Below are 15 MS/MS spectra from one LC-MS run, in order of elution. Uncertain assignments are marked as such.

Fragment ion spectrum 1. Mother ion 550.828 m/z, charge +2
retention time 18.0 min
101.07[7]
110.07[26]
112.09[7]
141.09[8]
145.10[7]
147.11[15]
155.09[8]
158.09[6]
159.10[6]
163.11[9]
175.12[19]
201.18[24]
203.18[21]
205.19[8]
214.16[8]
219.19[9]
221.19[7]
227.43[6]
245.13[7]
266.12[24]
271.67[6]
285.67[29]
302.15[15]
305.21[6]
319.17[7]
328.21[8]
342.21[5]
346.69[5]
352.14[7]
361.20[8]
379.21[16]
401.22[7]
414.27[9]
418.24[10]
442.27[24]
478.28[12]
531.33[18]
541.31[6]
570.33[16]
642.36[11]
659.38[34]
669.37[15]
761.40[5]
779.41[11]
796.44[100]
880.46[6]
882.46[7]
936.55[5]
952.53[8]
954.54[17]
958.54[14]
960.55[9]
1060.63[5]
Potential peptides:
1. (itraq8)-HQIVGSR, 0.98
Intensity explained: 32%; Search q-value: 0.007; Neutral mass: 1099.641 Da
Peak assignments: 101.07 [immonium Q]; 110.07 [immonium H]; 112.09 [immonium R-NH3]; 158.09 [y1-NH3]; 175.12 [y1]; 245.13 [y2-NH3]; 302.15 [y3-NH3]; 319.17 [y3]; 401.22 [y4-NH3]; 414.27 [a1]; 418.24 [y4]; 442.27 [b1]; 531.33 [y5]; 570.33 [b2]; 642.36 [y6-NH3]; 659.38 [y6]

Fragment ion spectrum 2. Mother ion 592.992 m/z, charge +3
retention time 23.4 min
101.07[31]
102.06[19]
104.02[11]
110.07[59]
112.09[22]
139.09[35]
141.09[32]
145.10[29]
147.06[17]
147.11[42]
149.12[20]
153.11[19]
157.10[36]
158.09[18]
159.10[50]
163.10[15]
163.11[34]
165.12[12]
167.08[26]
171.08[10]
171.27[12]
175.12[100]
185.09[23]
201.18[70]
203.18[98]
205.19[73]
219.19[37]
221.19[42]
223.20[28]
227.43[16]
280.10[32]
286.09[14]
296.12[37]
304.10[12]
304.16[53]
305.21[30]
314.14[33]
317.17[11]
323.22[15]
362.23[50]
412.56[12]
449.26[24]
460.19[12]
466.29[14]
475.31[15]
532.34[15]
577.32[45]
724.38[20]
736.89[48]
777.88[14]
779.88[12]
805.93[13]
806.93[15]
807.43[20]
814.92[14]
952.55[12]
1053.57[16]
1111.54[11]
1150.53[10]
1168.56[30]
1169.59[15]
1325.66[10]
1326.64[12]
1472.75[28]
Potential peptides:
1. (itraq8)-GSQFTSK(itraq8)EER, 0.99
Intensity explained: 25%; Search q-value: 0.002; Neutral mass: 1775.954 Da
Peak assignments: 101.07 [immonium Q]; 102.06 [immonium E]; 112.09 [immonium R-NH3]; 158.09 [y1-NH3]; 175.12 [y1]; 304.16 [y2]; 362.23 [b1]; 449.26 [b2]; 577.32 [b3]; 724.38 [b4]; 807.43 [b5-H2O]; 952.55 [y5]; 1053.57 [y6]

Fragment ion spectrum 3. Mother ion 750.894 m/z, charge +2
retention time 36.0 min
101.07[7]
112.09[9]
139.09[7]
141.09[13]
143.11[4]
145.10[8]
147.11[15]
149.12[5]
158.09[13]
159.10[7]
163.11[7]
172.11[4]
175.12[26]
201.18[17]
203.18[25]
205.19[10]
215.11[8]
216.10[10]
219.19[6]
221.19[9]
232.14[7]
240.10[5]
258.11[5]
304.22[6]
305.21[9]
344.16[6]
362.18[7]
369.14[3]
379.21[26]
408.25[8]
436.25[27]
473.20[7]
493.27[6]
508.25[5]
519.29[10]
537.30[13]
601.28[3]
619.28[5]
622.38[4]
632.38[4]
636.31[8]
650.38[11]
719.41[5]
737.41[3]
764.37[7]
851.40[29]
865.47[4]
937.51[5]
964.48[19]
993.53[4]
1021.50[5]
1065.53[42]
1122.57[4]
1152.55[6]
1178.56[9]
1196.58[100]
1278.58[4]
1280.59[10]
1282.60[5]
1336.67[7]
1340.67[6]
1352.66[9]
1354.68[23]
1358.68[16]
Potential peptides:
1. (itraq8)-MTISQQEFGR, 0.99
Intensity explained: 49%; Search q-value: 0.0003; Neutral mass: 1499.773 Da
Peak assignments: 101.07 [immonium Q]; 112.09 [immonium R-NH3]; 158.09 [y1-NH3]; 175.12 [y1]; 215.11 [y2-NH3]; 216.10 [internal SQ]; 232.14 [y2]; 240.10 [internal QE-H2O]; 258.11 [internal QE]; 344.16 [internal SQQ]; 362.18 [y3-NH3]; 379.21 [y3]; 408.25 [a1]; 436.25 [b1]; 473.20 [internal SQQE]; 508.25 [y4]; 519.29 [b2-H2O]; 537.30 [b2]; 619.28 [y5-NH3]; 622.38 [a3]; 632.38 [b3-H2O]; 636.31 [y5]; 650.38 [b3]; 719.41 [b4-H2O]; 737.41 [b4]; 764.37 [y6]; 851.40 [y7]; 865.47 [b5]; 964.48 [y8]; 993.53 [b6]; 1065.53 [y9]; 1122.57 [b7]

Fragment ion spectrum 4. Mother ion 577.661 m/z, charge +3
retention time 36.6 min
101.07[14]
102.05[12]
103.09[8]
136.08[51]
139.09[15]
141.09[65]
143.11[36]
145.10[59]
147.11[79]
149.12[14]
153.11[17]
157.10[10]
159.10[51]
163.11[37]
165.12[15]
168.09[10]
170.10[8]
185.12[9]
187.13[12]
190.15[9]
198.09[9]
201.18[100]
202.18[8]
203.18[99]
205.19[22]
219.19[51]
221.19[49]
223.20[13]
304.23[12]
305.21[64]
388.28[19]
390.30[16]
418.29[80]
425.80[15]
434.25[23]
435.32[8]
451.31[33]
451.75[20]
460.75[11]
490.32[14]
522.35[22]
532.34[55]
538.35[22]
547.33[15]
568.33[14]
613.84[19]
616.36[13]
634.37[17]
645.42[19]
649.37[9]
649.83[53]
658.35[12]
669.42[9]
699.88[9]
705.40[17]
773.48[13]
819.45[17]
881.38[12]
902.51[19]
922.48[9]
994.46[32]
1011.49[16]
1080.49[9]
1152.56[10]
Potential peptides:
1. (itraq8)-ELSANTAAFAK(itraq8), 0.90
Intensity explained: 15%; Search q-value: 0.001; Protein's organism: Capra hircus; Neutral mass: 1729.961 Da
Peak assignments: 102.05 [immonium E]; 305.21 [cleaved tag]; 434.25 [b1]; 451.31 [y1]; 522.35 [y2]; 547.33 [b2]; 616.36 [b3-H2O]; 634.37 [b3]; 649.37 [y10++]; 669.42 [y3]; 705.40 [b4]; 819.45 [b5]

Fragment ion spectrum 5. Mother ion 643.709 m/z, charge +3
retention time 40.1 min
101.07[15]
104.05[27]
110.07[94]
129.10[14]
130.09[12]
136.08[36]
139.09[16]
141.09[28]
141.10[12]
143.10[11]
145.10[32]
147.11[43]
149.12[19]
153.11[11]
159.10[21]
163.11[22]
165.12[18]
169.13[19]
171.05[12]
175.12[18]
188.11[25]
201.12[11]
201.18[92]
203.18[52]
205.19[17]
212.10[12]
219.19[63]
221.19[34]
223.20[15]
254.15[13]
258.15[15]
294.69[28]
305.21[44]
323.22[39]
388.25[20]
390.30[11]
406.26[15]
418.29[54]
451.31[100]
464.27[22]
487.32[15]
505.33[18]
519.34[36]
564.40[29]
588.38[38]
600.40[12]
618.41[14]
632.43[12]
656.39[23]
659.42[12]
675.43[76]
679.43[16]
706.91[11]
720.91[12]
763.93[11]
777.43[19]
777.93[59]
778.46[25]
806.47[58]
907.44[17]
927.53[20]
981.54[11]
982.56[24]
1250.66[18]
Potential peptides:
1. (itraq8)-ISLGMPVGPNAHK(itraq8), 0.99
Intensity explained: 35%; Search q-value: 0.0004; Neutral mass: 1928.105 Da
Peak assignments: 104.05 [immonium M]; 110.07 [immonium H]; 258.15 [internal SLG]; 294.69 [y2++]; 390.30 [a1]; 418.29 [b1]; 451.31 [y1]; 464.27 [y6++]; 487.32 [b2-H2O]; 505.33 [b2]; 588.38 [y2]; 600.40 [b3-H2O]; 618.41 [b3]; 659.42 [y3]; 675.43 [b4]; 806.47 [b5]; 927.53 [y6]

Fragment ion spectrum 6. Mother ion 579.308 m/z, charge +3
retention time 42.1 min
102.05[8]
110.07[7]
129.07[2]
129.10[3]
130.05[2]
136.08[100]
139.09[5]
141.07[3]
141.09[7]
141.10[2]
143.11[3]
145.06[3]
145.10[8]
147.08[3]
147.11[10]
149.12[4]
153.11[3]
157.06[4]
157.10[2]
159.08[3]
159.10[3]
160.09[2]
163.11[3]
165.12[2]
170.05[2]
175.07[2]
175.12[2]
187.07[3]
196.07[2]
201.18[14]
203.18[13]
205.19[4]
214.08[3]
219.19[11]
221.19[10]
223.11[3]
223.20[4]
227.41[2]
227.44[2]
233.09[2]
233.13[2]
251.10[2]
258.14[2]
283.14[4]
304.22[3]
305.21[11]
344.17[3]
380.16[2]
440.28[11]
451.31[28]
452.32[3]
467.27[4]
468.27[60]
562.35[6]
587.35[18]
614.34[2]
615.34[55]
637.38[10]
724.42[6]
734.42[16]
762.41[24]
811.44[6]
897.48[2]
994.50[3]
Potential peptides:
1. (itraq8)-YFFYSSGEK(itraq8), 0.99
Intensity explained: 67%; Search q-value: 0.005; Neutral mass: 1734.902 Da
Peak assignments: 102.05 [immonium E]; 136.08 [immonium Y]; 145.06 [internal SG]; 147.08 [internal SS-CO]; 157.06 [internal SS-H2O]; 159.08 [internal GE-CO]; 175.07 [internal SS]; 187.07 [internal GE]; 305.21 [cleaved tag]; 440.28 [a1]; 451.31 [y1]; 468.27 [b1]; 562.35 [y2-H2O]; 587.35 [a2]; 615.34 [b2]; 637.38 [y3]; 734.42 [a3]; 762.41 [b3]; 811.44 [y5]

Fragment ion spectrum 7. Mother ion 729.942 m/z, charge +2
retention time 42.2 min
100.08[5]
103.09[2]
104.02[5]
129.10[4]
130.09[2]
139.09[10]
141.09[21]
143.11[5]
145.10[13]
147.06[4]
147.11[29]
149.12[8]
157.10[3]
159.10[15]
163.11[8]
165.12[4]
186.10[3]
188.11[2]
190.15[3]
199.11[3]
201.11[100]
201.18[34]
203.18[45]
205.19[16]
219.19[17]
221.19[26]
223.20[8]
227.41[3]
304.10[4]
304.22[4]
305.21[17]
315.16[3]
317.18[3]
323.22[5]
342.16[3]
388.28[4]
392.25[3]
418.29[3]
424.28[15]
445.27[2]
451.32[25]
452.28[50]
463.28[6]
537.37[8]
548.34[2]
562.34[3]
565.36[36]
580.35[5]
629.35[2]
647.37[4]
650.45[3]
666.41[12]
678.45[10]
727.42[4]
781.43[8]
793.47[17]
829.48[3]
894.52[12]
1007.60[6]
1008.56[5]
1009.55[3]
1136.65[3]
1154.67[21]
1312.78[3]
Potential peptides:
1. (itraq8)-FIIDNTK(itraq8), 0.55
2. (itraq8)-FLLDTNK(itraq8), 0.15
3. anything else, 0.30
Different peptides fit this precursor.
Neutral mass: 1457.869 Da
Peak assignments (first sequence): 305.21 [cleaved tag]; 424.28 [a1]; 451.32 [y1]; 452.28 [b1]; 537.37 [a2]; 565.36 [b2]; 650.45 [a3]; 666.41 [y3]; 678.45 [b3]; 781.43 [y4]; 793.47 [b4]; 894.52 [y5]; 1007.60 [y6]; 1008.56 [b6]

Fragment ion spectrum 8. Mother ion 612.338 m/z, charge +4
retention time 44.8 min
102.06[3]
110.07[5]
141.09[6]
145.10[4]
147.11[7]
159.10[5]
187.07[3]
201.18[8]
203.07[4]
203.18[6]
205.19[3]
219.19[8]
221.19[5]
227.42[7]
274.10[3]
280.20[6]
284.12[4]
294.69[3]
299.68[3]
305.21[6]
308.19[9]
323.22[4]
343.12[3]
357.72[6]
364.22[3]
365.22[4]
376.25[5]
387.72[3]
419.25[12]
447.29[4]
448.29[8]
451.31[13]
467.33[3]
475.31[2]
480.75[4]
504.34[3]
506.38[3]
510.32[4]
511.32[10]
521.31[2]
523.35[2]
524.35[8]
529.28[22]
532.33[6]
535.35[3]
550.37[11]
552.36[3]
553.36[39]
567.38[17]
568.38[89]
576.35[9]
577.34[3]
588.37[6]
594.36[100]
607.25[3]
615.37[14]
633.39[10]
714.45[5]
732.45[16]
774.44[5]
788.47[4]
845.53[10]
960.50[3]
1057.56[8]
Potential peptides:
1. (itraq8)-NLTVILSDASAPGEGEHK(itraq8), 0.99
Intensity explained: 28%; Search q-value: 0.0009; Neutral mass: 2445.323 Da
Peak assignments: 102.06 [immonium E]; 110.07 [immonium H]; 274.10 [internal SDA]; 284.12 [internal PGE]; 294.69 [y2++]; 305.21 [cleaved tag]; 387.72 [y4++]; 419.25 [b1]; 451.31 [y1]; 480.75 [y6++]; 504.34 [a2]; 529.28 [y7++]; 532.33 [b2]; 588.37 [y2]; 607.25 [internal PGEGEH]; 615.37 [b3-H2O]; 633.39 [b3]; 714.45 [b4-H2O]; 732.45 [b4]; 774.44 [y4]; 845.53 [b5]; 960.50 [y6]; 1057.56 [y7]

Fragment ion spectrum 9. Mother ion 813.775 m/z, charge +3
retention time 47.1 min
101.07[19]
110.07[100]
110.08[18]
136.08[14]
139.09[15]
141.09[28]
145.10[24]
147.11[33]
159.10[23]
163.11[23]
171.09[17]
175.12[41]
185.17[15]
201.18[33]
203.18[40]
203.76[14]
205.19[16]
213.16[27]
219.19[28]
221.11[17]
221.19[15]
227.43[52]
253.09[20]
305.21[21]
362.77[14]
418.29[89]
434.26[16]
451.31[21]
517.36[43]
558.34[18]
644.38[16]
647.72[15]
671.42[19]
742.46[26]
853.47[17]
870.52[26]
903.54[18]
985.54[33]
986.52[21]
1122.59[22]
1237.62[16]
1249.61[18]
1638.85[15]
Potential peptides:
1. (itraq8)-IVITGDADIDHDQALAQAIR, 0.99
Intensity explained: 48%; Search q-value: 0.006; Neutral mass: 2438.303 Da
Peak assignments: 101.07 [immonium Q]; 110.07 [immonium H]; 175.12 [y1]; 213.16 [internal VI]; 253.09 [internal DH]; 305.21 [cleaved tag]; 418.29 [b1]; 517.36 [b2]; 558.34 [y5]; 671.42 [y6]; 742.46 [y7]; 870.52 [y8]; 903.54 [b6]; 985.54 [y9]; 1122.59 [y10]; 1237.62 [y11]

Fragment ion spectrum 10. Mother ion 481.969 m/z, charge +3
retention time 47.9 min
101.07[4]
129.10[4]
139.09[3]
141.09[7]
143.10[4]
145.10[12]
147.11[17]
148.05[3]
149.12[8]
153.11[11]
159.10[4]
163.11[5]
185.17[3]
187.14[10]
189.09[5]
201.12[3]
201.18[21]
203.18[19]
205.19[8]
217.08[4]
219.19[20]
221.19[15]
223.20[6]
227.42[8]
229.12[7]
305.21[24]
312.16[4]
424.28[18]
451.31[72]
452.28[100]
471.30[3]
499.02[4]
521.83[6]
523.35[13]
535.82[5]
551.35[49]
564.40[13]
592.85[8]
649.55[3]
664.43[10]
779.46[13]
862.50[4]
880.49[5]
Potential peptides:
1. (itraq8)-FVLDTLK(itraq8), 0.99
Intensity explained: 58%; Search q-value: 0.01; Neutral mass: 1442.885 Da
Peak assignments: 189.09 [internal DT-CO]; 217.08 [internal DT]; 305.21 [cleaved tag]; 424.28 [a1]; 451.31 [y1]; 452.28 [b1]; 523.35 [a2]; 551.35 [b2]; 564.40 [y2]; 664.43 [b3]; 779.46 [b4]; 862.50 [b5-H2O]; 880.49 [b5]

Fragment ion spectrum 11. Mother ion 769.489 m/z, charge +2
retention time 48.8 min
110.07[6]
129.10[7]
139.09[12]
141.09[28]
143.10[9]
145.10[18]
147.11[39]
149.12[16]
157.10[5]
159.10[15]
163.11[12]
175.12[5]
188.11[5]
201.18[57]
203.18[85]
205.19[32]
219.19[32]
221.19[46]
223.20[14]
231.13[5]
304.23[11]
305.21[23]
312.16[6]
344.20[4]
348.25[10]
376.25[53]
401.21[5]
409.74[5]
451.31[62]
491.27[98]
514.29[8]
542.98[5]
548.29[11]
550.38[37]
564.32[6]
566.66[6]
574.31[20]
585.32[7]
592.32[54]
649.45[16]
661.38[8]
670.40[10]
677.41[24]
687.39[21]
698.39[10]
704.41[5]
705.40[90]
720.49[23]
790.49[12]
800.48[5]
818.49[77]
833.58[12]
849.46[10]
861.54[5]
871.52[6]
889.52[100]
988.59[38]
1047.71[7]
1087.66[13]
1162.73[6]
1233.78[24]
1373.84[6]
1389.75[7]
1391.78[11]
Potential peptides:
1. (itraq8)-ADTLLAVVK(itraq8), 0.99
Intensity explained: 57%; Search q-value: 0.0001; Neutral mass: 1536.963 Da
Peak assignments: 305.21 [cleaved tag]; 348.25 [a1]; 376.25 [b1]; 451.31 [y1]; 491.27 [b2]; 550.38 [y2]; 564.32 [a3]; 574.31 [b3-H2O]; 592.32 [b3]; 649.45 [y3]; 677.41 [a4]; 687.39 [b4-H2O]; 705.40 [b4]; 720.49 [y4]; 790.49 [a5]; 800.48 [b5-H2O]; 818.49 [b5]; 833.58 [y5]; 871.52 [b6-H2O]; 889.52 [b6]; 988.59 [b7]; 1047.71 [y7]; 1087.66 [b8]; 1162.73 [y8]

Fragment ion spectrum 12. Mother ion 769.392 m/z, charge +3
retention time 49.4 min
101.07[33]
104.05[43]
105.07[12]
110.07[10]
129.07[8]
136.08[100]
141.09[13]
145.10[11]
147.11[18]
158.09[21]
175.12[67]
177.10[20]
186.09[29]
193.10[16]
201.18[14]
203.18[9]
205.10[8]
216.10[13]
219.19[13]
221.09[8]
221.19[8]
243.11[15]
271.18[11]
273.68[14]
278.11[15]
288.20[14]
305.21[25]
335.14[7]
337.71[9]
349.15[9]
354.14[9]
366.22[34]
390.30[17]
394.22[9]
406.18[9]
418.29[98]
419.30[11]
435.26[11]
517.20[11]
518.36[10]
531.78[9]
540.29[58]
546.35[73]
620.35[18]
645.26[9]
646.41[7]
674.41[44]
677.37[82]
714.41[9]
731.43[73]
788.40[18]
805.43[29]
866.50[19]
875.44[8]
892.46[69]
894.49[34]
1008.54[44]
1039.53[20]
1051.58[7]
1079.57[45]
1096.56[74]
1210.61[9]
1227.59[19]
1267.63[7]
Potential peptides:
1. (itraq8)-LQQGYNAMGFSQGGQFLR, 0.99
Intensity explained: 79%; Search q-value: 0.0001; Protein's organism: Capra hircus; Neutral mass: 2305.154 Da
Peak assignments: 101.07 [immonium Q]; 104.05 [immonium M]; 136.08 [immonium Y]; 158.09 [y1-NH3]; 175.12 [y1]; 177.10 [internal GF-CO]; 186.09 [internal QG]; 193.10 [internal GY-CO]; 205.10 [internal GF]; 216.10 [internal SQ]; 221.09 [internal GY]; 243.11 [internal QGG]; 271.18 [y2-NH3]; 278.11 [internal YN]; 288.20 [y2]; 335.14 [internal GYN]; 349.15 [internal QGY]; 390.30 [a1]; 418.29 [b1]; 518.36 [a2]; 546.35 [b2]; 620.35 [y5]; 646.41 [a3]; 674.41 [b3]; 677.37 [y6]; 714.41 [b4-NH3]; 731.43 [b4]; 788.40 [y7-NH3]; 805.43 [y7]; 866.50 [a5]; 875.44 [y8-NH3]; 892.46 [y8]; 894.49 [b5]; 1008.54 [b6]; 1039.53 [y9]; 1051.58 [a7]; 1079.57 [b7]; 1096.56 [y10]; 1210.61 [b8]; 1227.59 [y11]; 1267.63 [b9]

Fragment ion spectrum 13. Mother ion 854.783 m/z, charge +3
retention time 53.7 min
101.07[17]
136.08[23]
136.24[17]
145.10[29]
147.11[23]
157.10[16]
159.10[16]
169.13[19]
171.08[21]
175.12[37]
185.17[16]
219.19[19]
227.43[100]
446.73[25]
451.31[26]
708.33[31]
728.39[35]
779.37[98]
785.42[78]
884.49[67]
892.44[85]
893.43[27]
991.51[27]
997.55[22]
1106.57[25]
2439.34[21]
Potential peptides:
1. (itraq8)-GGC(cam)EAIVDTGTSLIVGPVEEVR, 0.90
Intensity explained: 57%; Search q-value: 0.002; Neutral mass: 2561.327 Da
Peak assignments: 157.10 [internal VG]; 175.12 [y1]; 708.33 [b4]; 728.39 [y6]; 779.37 [b5]; 785.42 [y7]; 884.49 [y8]; 892.44 [b6]; 991.51 [b7]; 997.55 [y9]; 1106.57 [b8]

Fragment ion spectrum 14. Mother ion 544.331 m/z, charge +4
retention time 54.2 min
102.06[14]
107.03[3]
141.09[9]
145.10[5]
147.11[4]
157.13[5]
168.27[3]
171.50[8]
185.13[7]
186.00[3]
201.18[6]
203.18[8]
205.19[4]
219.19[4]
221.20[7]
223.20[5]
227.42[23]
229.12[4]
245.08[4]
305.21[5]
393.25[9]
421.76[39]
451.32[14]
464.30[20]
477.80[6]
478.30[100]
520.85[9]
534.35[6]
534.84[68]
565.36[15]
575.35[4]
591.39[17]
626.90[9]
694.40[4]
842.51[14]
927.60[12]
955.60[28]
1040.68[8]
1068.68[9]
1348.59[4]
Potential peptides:
1. (itraq8)-RNPLGLIIALDENK(itraq8), 0.99
Intensity explained: 71%; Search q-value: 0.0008; Protein's organism: Capra hircus; Neutral mass: 2173.295 Da
Peak assignments: 102.06 [immonium E]; 229.12 [internal LD]; 245.08 [internal DE]; 393.25 [b4++]; 421.76 [b5++]; 451.32 [y1]; 478.30 [b6++]; 534.84 [b7++]; 565.36 [y2]; 575.35 [b2]; 591.39 [b8++]; 626.90 [b9++]; 694.40 [y3]; 842.51 [b5]; 927.60 [a6]; 955.60 [b6]; 1040.68 [a7]; 1068.68 [b7]

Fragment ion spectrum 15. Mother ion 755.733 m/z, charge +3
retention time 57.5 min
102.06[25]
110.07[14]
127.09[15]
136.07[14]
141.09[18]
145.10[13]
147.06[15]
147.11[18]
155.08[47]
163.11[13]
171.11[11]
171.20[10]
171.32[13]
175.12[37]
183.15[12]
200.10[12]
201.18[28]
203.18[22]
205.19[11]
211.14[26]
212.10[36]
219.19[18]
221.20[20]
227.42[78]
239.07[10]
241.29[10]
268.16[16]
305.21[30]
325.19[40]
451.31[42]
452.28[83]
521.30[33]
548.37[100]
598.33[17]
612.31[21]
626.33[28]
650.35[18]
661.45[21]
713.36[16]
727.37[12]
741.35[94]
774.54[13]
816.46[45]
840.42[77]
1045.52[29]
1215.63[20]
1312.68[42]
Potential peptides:
1. (itraq8)-FC(cam)EVIPGLNDTAENLLR, 0.99
Intensity explained: 38%; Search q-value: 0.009; Protein's organism: Capra hircus; Neutral mass: 2264.177 Da
Peak assignments: 102.06 [immonium E]; 175.12 [y1]; 268.16 [internal IPG]; 452.28 [b1]; 612.31 [b2]; 713.36 [a3]; 741.35 [b3]; 816.46 [y7]; 840.42 [b4]; 1045.52 [y9]; 1215.63 [y11]; 1312.68 [y12]

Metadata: Material from Capra hircus was analysed. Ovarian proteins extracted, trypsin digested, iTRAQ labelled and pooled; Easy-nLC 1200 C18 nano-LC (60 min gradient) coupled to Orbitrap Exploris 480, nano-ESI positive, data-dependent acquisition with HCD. Sample conditions: strain: Anhui white goat; material: ovary; itraq mix: prepubertal and pubertal ovaries. Protease: trypsin.